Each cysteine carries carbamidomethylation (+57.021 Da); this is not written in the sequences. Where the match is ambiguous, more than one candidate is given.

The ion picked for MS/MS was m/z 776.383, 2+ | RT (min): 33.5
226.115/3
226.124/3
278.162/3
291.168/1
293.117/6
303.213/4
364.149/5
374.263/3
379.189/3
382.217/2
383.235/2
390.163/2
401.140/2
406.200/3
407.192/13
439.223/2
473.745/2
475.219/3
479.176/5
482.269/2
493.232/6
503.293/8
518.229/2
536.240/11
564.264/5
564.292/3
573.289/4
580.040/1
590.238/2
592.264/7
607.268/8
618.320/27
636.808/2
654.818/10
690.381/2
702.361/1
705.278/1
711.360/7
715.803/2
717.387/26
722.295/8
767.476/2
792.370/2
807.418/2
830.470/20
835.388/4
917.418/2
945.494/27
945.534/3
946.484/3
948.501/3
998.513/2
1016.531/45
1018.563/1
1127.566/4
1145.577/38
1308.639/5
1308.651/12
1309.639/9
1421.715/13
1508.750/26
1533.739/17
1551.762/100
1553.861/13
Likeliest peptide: (carb)-SLYEADLVDEAKR, probability 0.85 / something else, probability 0.15
Modified residues: carbamylation on the N-terminus
Formula: C66H106N18O25
Calculated mass: 1550.7577 Da
Intensity explained: 72%
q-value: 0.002
Assigned peaks:
226.115/3 <b2-H2O+>
226.124/3 <?>
278.162/3 <?>
291.168/1 <?>
293.117/6 <?>
303.213/4 <y2+>
364.149/5 <internal YEA>
374.263/3 <?>
379.189/3 <?>
382.217/2 <?>
383.235/2 <?>
390.163/2 <?>
401.140/2 <?>
406.200/3 <?>
407.192/13 <b3+>
439.223/2 <?>
473.745/2 <?>
475.219/3 <?>
479.176/5 <internal YEAD>
482.269/2 <?>
493.232/6 <?>
503.293/8 <y4+>
518.229/2 <b4-H2O+>
536.240/11 <b4+>
564.264/5 <?>
564.292/3 <y10-H2O++>
573.289/4 <y10++>
580.040/1 <?>
590.238/2 <?>
592.264/7 <?>
607.268/8 <b5+>
618.320/27 <y5+>
636.808/2 <?>
654.818/10 <y11++>
690.381/2 <?>
702.361/1 <y12-H2O++>
705.278/1 <?>
711.360/7 <y12++>
715.803/2 <?>
717.387/26 <y6+>
722.295/8 <b6+>
767.476/2 <?>
792.370/2 <?>
807.418/2 <?>
830.470/20 <y7+>
835.388/4 <b7+>
917.418/2 <?>
945.494/27 <y8+>
945.534/3 <?>
946.484/3 <?>
948.501/3 <?>
998.513/2 <y9-H2O+>
1016.531/45 <y9+>
1018.563/1 <?>
1127.566/4 <y10-H2O+>
1145.577/38 <y10+>
1308.639/5 <y11+>
1308.651/12 <?>
1309.639/9 <?>
1421.715/13 <y12+>
1508.750/26 <?>
1533.739/17 <?>
1551.762/100 <p+>
1553.861/13 <?>

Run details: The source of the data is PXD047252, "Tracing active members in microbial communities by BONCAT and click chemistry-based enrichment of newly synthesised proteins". Species in the dataset: Saccharomyces cerevisiae and Escherichia coli str. K-12 substr. W3110. Proteolytic enzyme: trypsin. What were the spectra measured on? Bruker Daltonics timsTOF series.